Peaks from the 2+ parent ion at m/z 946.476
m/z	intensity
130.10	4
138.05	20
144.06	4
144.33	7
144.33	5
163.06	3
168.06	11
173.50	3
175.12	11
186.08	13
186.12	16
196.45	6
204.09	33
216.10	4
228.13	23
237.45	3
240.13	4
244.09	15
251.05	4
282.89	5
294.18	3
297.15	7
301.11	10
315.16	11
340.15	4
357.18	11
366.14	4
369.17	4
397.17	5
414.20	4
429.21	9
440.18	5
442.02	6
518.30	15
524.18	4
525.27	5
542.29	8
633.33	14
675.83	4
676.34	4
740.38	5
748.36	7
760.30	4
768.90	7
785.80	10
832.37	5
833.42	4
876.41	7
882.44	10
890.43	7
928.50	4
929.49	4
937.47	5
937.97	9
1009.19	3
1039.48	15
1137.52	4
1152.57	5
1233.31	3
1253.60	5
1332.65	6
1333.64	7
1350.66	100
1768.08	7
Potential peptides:
- INEGKPTLYQDDTNKR (near certain)
PTMs: none
Chemical formula: C80H130N24O29
Monoisotopic mass: 1890.9436 Da
Intensity explained: 61%
Bonds covered: 12 of 15
Source protein: Periplakin (PPL, A0A671V0I1)
Organism: Sparus aurata
Observed mass: 1890.937 Da
Assignments: 1350.66 [y11], 228.13 [b2], 186.12 [int GK], 244.09 [int NE], 1039.48 [y8], 518.30 [y4], 633.33 [y5], 357.18 [b3], 175.12 [y1], 315.16 [int EGK], 301.11 [int NEG], 937.97 [precursor-17^2], 429.21 [int NEGK], 542.29 [b5], 297.15 [int EGK-18], 748.36 [y6], 876.41 [y7], 1333.64 [y11-17], 1332.65 [y11-18], 740.38 [b7], 525.27 [b5-17], 937.47 [precursor-18^2], 397.17 [b4-17], 1152.57 [y9], 1253.60 [y10], 676.34 [y11^2 M+1], 340.15 [b3-17], 675.83 [y11^2], 414.20 [b4], 216.10 [int TN]

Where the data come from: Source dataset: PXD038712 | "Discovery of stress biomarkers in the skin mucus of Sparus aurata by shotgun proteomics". Sampled organism(s): Sparus aurata. Recorded for this sample: material: skin mucus; treatment: hypoxia. The digestion used trypsin. Measured on Q Exactive.